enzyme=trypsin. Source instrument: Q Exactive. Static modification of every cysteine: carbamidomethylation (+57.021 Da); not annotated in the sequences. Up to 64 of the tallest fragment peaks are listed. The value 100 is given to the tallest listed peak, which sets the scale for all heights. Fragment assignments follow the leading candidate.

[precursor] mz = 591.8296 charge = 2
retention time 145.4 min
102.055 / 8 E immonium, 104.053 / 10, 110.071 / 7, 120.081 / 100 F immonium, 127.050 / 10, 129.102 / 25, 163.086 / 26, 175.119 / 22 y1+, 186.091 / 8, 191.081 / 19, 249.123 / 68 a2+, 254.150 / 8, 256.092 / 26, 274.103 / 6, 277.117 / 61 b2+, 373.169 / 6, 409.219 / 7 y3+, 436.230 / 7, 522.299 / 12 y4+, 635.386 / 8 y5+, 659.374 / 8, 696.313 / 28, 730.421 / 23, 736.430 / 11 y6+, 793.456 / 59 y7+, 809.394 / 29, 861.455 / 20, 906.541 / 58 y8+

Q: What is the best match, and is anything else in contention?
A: FEIGTLIYAR, secure

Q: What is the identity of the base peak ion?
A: The m/z 120.081 peak is F immonium, meaning the immonium ion of phenylalanine.